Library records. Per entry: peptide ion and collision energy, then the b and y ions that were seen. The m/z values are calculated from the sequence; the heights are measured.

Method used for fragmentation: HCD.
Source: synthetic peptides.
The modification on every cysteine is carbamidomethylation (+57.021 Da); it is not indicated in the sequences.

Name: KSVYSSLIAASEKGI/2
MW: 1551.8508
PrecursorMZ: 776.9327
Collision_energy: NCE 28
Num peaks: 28
189.123 10 y2
216.134 22 b2
315.203 32 b3
317.218 100 y3
446.261 28 y4
475.271 17 b9^2
478.266 39 b4
510.790 8 b10^2
533.293 61 y5
565.298 20 b5
604.330 52 y6
652.330 9 b6
675.367 86 y7
682.875 21 b13^2
711.385 90 b14^2
765.414 57 b7
788.451 38 y8
878.498 90 b8
901.535 15 y9
949.535 63 b9
988.567 34 y10
1020.572 75 b10
1075.599 60 y11
1107.604 40 b11
1236.647 86 b12
1238.663 68 y12
1337.731 35 y13
1424.763 52 y14

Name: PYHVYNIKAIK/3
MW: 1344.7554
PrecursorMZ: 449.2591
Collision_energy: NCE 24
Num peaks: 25
147.113 22 y1
249.129 3 b4^2
260.197 5 y2
261.123 16 b2
286.710 2 y5^2
330.661 5 b5^2
331.234 9 y3
343.732 4 y6^2
387.682 8 b6^2
398.182 15 b3
425.263 10 y7^2
459.329 13 y4
474.797 17 y8^2
497.251 13 b4
508.272 5 b8^2
543.327 100 y9^2
572.413 5 y5
600.332 9 b10^2
624.859 34 y10^2
660.314 2 b5
686.456 9 y6
774.357 6 b6
849.519 13 y7
887.441 5 b7
948.588 6 y8

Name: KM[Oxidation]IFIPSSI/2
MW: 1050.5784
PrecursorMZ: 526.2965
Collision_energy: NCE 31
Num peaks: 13
132.102 25 y1
219.134 43 y2
276.138 6 b2
306.166 6 y3
373.717 1 b6^2
389.222 10 b3
403.219 57 y4
516.303 3 y5
536.290 23 b4
649.374 100 b5
746.427 3 b6
833.459 14 b7
920.491 11 b8

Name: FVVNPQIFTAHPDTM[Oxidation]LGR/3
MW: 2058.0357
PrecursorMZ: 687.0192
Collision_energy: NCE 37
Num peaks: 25
175.119 14 y1
232.140 5 y2
247.144 100 b2
297.157 2 y5^2
345.224 4 y3
346.213 8 b3
403.197 8 y7^2
460.255 4 b4
471.727 7 y8^2
492.260 6 y4
507.245 2 y9^2
557.769 8 y10^2
593.308 20 y5
631.303 11 y11^2
687.845 7 y12^2
708.334 6 y6
751.875 6 y13^2
800.401 15 y14^2
805.387 58 y7
857.422 3 y15^2
942.446 17 y8
1013.483 11 y9
1114.531 12 y10
1261.599 11 y11
1374.683 7 y12

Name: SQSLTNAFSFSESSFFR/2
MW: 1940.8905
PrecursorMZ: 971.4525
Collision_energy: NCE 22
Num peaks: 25
175.119 11 y1
216.098 36 b2
303.130 21 b3
322.187 11 y2
416.214 10 b4
469.256 19 y3
517.262 15 b5
556.288 13 y4
631.305 9 b6
643.320 25 y5
702.342 27 b7
772.362 17 y6
849.410 14 b8
859.394 48 y7
863.907 21 y15^2
936.442 12 b9
1006.463 48 y8
1083.510 6 b10
1093.495 95 y9
1240.563 100 y10
1311.600 33 y11
1425.643 41 y12
1526.691 48 y13
1639.775 6 y14
1726.807 10 y15

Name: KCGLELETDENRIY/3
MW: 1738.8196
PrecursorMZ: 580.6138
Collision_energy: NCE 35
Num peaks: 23
182.081 60 y1
289.133 11 b2
294.644 3 b5^2
295.165 6 y2
346.154 5 b3
351.186 4 b6^2
415.707 1 b7^2
451.266 10 y3
455.717 2 y7^2
459.238 21 b4
466.231 3 b8^2
565.309 59 y4
588.281 100 b5
694.352 75 y5
701.365 73 b6
723.338 42 b12^2
779.880 4 b13^2
809.379 70 y6
830.408 32 b7
910.427 71 y7
931.455 3 b8
1039.469 13 y8
1046.482 6 b9

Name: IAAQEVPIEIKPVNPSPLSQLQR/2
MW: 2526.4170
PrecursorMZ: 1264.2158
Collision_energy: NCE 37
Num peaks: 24
175.119 15 y1
185.128 28 b2
256.166 13 b3
303.178 5 y2
384.224 20 b4
416.262 6 y3
513.267 40 b5
544.320 4 y4
612.335 11 b6
631.352 7 y5
668.373 3 y12^2
709.388 3 b7
732.420 4 y13^2
841.489 16 y7
928.521 5 y8
958.552 5 y17^2
1025.574 47 y9
1139.617 16 y10
1238.685 5 y11
1335.738 100 y12
1463.833 19 y13
1576.917 10 y14
1705.960 4 y15
1819.044 3 y16

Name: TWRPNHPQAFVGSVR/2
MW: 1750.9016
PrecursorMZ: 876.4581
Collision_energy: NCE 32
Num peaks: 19
175.119 82 y1
274.187 10 y2
288.134 25 b2
418.241 14 y4
444.235 100 b3
509.254 9 b8^2
544.773 14 b9^2
618.307 24 b10^2
654.844 38 y12^2
664.378 8 y6
667.841 10 b11^2
696.352 8 b12^2
732.895 16 y13^2
739.868 8 b13^2
792.390 45 b6
960.526 66 y9
1097.585 21 y10
1308.681 79 y12
1577.797 10 b14

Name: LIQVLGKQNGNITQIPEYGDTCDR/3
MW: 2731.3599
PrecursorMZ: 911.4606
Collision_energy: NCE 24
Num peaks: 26
175.119 4 y1
227.175 3 b2
355.234 11 b3
454.302 10 b4
551.224 4 y4
556.719 38 y9^2
567.386 9 b5
583.338 11 b11^2
613.261 3 y10^2
639.880 14 b12^2
666.251 3 y5
690.404 4 b13^2
723.273 5 y6
754.433 10 b14^2
810.975 17 b15^2
886.336 7 y7
1015.379 4 y8
1083.498 6 y19^2
1112.431 100 y9
1140.040 3 y20^2
1165.669 4 b11
1225.515 9 y10
1278.753 4 b12
1353.574 3 y11
1454.622 4 y12
1620.943 5 b15

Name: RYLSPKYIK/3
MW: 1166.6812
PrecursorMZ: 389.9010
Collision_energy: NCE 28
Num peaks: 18
147.113 74 y1
260.197 21 y2
260.648 4 b4^2
320.172 45 b2
324.708 35 y5^2
368.224 5 y6^2
373.221 6 b6^2
423.260 39 y3
433.256 93 b3
454.753 49 b7^2
511.295 14 b8^2
520.288 100 b4
551.355 22 y4
617.341 7 b5
648.408 34 y5
735.440 6 y6
745.436 31 b6
908.499 10 b7

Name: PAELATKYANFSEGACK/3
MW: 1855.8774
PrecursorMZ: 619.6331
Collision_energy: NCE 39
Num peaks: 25
147.113 42 y1
169.097 100 b2
298.140 82 b3
307.143 86 y2
378.181 19 y3
411.224 25 b4
435.202 64 y4
437.737 2 b8^2
473.256 3 b9^2
482.261 14 b5
492.216 3 y9^2
564.245 25 y5
583.309 10 b6
637.795 3 y11^2
651.277 53 y6
711.404 3 b7
798.345 25 y7
880.420 2 y16^2
912.388 19 y8
945.504 3 b9
983.425 27 y9
1146.488 26 y10
1274.583 6 y11
1375.631 3 y12
1446.668 3 y13

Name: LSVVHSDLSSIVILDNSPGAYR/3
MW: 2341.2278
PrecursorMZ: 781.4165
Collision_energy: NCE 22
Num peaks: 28
175.119 8 y1
201.123 6 b2
282.150 3 y5^2
338.182 8 y2
496.743 12 y9^2
553.285 21 y10^2
563.294 43 y5
569.809 23 b11^2
602.820 3 y11^2
619.343 80 b12^2
650.326 23 y6
675.885 55 b13^2
732.427 19 b14^2
764.369 27 y7
789.940 6 b15^2
851.462 6 b8
879.396 100 y8
890.478 30 b17^2
972.495 9 y18^2
992.480 40 y9
1025.526 6 b10
1071.563 5 y20^2
1105.564 20 y10
1115.079 6 y21^2
1138.610 16 b11
1204.632 5 y11
1237.679 31 b12
1350.763 14 b13